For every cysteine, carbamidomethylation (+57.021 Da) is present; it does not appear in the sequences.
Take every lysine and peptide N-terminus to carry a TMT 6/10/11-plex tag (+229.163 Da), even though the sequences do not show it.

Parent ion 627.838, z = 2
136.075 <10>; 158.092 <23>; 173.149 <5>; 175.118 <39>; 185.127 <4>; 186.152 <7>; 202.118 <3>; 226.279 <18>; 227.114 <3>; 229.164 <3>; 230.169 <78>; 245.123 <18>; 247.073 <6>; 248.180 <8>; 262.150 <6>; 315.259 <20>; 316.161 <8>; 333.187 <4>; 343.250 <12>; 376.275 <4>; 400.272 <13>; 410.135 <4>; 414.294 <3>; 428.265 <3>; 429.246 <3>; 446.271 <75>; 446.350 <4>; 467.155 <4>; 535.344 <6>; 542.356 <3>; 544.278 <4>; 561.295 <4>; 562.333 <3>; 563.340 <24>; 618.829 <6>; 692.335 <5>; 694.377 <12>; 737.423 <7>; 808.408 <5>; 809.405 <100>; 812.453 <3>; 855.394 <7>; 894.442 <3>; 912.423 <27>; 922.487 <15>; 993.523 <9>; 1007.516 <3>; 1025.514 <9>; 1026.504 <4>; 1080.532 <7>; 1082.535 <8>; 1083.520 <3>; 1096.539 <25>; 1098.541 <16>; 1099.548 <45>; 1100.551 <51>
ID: LGYMDLASR
Reliability: 0.99
Alternatives: none
Formula: C52[13C]4H92N13[15N]O16S | Protein: Leucyl-cystinyl aminopeptidase (LNPEP, Q9UIQ6) | Protein positions: 782-790 | Protein's organism: Homo sapiens | Neutral mass: 1253.661 Da
Assigned peaks: 136.075: immonium Y, 158.092: y1-NH3, 175.118: y1, 185.127: internal-LA, 230.169: tag ion, 245.123: y2-NH3, 247.073: internal-MD, 262.150: y2, 315.259: a1, 316.161: y3-NH3, 333.187: y3, 343.250: b1, 400.272: b2, 410.135: internal-YMD, 428.265: y4-H2O, 429.246: y4-NH3, 446.271: y4, 467.155: internal-GYMD, 535.344: a3, 561.295: y5, 563.340: b3, 618.829: parent-H2O++, 692.335: y6, 694.377: b4, 809.405: b5, 855.394: y7, 912.423: y8, 922.487: b6, 993.523: b7

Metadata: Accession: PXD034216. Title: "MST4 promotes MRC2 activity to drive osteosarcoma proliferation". Sample source (organism): Homo sapiens. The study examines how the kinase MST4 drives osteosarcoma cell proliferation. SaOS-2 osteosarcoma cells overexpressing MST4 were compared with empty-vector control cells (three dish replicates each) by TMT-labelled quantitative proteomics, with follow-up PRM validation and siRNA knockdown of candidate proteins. Experimental condition: strain: SaOS-2; material: osteosarcoma cells; tmt mix: MST4 overexpression and empty vector control, three replicates each. The sample was digested using trypsin. Spectra were acquired by HCD fragmentation; the instrument was Orbitrap Fusion.